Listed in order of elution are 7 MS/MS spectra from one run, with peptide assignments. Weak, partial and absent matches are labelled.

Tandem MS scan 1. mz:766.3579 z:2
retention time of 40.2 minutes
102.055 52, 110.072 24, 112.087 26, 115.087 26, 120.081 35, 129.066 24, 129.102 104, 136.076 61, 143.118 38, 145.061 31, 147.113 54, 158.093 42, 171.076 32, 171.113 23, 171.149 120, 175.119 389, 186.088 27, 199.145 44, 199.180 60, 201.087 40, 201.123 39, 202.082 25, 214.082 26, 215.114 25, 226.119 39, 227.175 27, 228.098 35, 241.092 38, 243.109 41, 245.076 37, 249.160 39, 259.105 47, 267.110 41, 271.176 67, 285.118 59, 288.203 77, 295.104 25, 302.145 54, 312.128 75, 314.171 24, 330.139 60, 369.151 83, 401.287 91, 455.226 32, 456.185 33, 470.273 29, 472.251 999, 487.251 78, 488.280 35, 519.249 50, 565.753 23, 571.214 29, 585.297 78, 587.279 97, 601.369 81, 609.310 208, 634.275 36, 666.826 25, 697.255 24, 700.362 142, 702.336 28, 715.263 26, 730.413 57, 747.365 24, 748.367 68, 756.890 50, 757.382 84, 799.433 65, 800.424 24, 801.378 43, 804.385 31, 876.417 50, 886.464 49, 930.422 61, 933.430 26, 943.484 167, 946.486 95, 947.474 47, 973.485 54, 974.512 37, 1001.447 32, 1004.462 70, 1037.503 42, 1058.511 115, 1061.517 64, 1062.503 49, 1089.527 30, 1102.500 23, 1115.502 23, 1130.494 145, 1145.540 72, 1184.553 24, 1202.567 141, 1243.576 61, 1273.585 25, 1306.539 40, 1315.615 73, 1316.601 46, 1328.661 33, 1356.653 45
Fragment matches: -
First choice: unassigned
Some peaks fit a peptide that may have been co-isolated: VVDRDSEEAEIIR/2 at m/z 765.89, with 175.119 is y1, 199.145 is b2, 288.203 is y2, 314.171 is b3, 401.287 is y3, 470.273 is b4, 585.297 is b5, 601.369 is y5, 730.413 is y6, 801.378 is b7, 930.422 is b8, 946.486 is y8, 1001.447 is b9, 1061.517 is y9, 1130.494 is b10, 1243.576 is b11

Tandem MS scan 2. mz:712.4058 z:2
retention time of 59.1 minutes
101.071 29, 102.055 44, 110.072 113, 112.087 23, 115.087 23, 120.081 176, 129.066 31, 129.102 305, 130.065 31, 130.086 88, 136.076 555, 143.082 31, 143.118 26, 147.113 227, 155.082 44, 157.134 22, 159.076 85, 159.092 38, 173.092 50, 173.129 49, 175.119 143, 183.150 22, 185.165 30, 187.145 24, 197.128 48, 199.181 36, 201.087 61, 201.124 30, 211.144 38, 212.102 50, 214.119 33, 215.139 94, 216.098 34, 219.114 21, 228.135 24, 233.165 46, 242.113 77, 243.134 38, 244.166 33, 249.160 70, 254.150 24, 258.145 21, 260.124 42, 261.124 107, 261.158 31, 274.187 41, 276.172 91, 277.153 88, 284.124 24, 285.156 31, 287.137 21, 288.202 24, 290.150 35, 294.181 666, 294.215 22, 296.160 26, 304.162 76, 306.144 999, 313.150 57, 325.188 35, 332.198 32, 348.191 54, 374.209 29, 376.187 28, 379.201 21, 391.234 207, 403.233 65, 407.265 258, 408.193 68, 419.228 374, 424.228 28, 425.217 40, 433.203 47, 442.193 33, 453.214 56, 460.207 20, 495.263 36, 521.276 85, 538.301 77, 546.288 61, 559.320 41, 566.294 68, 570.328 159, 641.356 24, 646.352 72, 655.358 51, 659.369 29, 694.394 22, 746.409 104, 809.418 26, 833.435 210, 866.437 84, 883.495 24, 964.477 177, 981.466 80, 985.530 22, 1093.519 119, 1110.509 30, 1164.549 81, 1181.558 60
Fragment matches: -
First choice: no peptide assigned
Some peaks fit a peptide that may have been co-isolated: TGTAEMSSILEER/2 at m/z 712.34, with 159.076 is b2, 175.119 is y1, 260.124 is b3, 304.162 is y2, 433.203 is y3, 460.207 is b5, 546.288 is y4, 659.369 is y5, 746.409 is y6, 833.435 is y7, 964.477 is y8, 1093.519 is y9, 1164.549 is y10

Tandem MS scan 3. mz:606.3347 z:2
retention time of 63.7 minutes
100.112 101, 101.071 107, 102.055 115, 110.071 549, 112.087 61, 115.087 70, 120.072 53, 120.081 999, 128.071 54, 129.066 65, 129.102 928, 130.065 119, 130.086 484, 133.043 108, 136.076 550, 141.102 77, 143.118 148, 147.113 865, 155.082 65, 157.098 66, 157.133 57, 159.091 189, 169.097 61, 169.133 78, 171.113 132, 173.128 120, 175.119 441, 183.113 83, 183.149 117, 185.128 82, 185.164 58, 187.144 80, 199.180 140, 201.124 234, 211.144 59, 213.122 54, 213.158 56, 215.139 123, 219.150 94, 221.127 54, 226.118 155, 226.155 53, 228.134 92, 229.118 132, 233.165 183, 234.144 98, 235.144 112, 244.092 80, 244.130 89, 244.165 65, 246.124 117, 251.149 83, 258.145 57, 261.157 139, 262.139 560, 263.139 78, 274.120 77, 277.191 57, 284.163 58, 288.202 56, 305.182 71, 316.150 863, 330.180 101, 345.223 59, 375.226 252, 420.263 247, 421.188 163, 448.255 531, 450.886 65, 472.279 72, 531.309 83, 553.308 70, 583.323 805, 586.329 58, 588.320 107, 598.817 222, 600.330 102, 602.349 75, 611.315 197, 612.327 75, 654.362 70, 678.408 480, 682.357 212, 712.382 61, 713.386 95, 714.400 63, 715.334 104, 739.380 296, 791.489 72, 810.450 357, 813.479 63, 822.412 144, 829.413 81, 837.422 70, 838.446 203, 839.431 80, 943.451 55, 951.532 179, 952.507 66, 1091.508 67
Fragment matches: 175.119 is y1 +R, 288.202 is y2 +I, 345.223 is y3 +G, 678.408 is y6 +PVH, 791.489 is y7 +I, 951.532 is y8 +C[Carbamidomethyl], 261.157 is b2 +LF, 421.188 is b3 +C[Carbamidomethyl], 712.382 is b6-H2O, 233.165 is a2, 110.071 is H immonium, 112.087 is R-NH3 immonium, 120.081 is F immonium, 133.043 is C(cam) immonium
First choice: LFC[Carbamidomethyl]IPVHGIR
Confidence in the match: uncertain

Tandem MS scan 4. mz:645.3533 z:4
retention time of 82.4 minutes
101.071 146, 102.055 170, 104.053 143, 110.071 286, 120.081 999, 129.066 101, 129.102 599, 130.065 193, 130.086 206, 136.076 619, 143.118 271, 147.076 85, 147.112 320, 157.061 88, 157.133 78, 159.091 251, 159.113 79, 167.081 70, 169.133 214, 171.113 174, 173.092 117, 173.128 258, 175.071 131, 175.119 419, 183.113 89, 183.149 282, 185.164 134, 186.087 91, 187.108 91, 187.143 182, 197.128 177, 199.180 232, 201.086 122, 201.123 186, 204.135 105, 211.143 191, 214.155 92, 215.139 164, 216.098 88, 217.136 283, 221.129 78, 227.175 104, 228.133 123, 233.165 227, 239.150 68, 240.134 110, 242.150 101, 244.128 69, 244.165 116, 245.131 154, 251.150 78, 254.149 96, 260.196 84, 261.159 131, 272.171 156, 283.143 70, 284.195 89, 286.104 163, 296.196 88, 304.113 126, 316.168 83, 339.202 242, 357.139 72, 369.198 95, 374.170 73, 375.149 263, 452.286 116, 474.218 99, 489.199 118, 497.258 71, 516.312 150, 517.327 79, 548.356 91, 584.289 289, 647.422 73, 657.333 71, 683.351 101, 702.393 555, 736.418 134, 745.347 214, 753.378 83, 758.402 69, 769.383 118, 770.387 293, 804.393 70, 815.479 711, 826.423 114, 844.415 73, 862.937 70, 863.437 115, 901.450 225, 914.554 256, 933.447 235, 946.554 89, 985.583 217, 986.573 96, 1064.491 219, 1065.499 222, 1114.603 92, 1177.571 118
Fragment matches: -
First choice: no confident match

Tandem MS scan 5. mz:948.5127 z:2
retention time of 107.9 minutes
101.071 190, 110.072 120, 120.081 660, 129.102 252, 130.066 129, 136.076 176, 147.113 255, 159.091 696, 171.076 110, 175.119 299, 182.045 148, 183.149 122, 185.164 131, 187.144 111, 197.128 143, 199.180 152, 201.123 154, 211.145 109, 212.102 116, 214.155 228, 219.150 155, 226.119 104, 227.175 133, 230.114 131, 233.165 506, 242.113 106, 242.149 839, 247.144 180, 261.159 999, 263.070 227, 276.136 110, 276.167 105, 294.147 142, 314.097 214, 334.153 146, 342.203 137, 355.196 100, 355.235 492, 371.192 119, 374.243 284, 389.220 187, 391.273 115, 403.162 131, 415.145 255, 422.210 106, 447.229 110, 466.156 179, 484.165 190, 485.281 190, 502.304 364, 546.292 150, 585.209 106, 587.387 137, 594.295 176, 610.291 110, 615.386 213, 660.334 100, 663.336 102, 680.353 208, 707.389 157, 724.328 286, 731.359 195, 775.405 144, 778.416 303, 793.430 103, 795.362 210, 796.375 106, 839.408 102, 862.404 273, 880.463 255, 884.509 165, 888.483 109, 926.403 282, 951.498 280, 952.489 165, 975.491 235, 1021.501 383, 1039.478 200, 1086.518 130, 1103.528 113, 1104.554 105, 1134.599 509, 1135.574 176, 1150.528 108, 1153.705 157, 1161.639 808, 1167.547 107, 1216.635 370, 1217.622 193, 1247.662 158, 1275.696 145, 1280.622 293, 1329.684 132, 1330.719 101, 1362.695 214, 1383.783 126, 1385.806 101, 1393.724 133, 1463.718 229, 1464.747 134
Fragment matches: -
First choice: unknown

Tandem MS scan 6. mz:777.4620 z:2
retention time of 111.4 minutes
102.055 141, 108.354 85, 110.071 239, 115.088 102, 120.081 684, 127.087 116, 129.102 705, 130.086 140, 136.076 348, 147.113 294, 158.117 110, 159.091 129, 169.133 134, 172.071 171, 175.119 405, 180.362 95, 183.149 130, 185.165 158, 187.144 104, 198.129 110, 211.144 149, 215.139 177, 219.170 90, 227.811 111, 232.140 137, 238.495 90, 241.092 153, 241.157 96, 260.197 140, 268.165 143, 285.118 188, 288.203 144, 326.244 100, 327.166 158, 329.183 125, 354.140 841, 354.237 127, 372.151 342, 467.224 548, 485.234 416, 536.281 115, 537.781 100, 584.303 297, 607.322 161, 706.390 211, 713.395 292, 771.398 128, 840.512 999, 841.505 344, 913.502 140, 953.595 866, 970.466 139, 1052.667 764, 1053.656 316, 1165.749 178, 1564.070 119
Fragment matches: -
First choice: none found

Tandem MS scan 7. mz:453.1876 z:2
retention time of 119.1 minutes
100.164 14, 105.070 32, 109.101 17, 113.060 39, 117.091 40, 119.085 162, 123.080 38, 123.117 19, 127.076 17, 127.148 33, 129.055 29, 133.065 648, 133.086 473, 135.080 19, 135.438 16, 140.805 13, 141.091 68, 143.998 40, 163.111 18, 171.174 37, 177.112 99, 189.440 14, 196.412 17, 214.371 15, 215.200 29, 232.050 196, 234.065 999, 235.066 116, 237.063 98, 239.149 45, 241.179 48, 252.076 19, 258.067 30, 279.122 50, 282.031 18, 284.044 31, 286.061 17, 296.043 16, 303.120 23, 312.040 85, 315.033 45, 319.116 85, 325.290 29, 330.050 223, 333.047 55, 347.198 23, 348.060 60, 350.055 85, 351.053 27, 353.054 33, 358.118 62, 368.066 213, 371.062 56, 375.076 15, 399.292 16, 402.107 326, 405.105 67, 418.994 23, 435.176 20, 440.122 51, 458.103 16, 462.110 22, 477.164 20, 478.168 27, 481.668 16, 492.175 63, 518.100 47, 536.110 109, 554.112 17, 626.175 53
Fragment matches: -
First choice: unknown

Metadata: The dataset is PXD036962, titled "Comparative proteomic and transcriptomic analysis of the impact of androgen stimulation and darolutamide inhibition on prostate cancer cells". The sample was taken from Homo sapiens. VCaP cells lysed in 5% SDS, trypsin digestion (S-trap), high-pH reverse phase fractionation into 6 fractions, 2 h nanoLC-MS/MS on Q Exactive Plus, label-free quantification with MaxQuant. Protein digestion was performed with trypsin. Instrument: Q Exactive Plus (fragmentation by HCD).